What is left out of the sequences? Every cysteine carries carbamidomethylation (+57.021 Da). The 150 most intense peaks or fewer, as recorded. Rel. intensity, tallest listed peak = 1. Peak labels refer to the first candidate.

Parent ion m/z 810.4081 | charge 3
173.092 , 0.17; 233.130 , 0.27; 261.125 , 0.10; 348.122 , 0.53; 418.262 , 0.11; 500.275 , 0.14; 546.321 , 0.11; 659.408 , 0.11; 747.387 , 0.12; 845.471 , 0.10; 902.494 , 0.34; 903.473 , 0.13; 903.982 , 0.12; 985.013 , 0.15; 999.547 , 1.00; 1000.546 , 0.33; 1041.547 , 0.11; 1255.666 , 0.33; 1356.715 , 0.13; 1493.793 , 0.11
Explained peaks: 418.262 (y4+) | 546.321 (y5+ +Q) | 659.408 (y6+ +I) | 845.471 (y8+ +GE) | 902.494 (y9+ +G) | 999.547 (y10+ +P) | 500.275 (y10++) | 1255.666 (y13+ +AAN) | 1356.715 (y14+ +T) | 1493.793 (y15+ +H) | 747.387 (y15++) | 903.473 (y18++ +VNV) | 985.013 (y19++ +Y) | 1041.547 (y20++ +L) | 348.122 (b3+ +AEM(+15.99)) | 173.092 (a2+) | 233.130 (M(+15.99)L-CO internal) | 261.125 (M(+15.99)L internal) | 903.982 (y18++ iso1) | 1000.546 (y10+ iso1)
Assignment: AEM(+15.99)LYVNVHTAANPGGEIQGTLK, probability 99%
Elemental formula: C105H169N29O35S
Calculated mass: 2428.2057 Da
Error: -1.3 ppm
Matched intensity: 100%
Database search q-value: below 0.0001
Species: Chlamydomonas reinhardtii
Neutral mass: 2428.202 Da
Order not shown by the fragments: A1-M3, V6-V8, A11-N13, G16-E17, G20-K23

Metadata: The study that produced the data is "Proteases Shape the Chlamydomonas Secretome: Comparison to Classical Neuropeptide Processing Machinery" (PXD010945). The biological material was derived from Chlamydomonas reinhardtii. Proteins were proteolysed with trypsin. Note that the instrument was Orbitrap Fusion.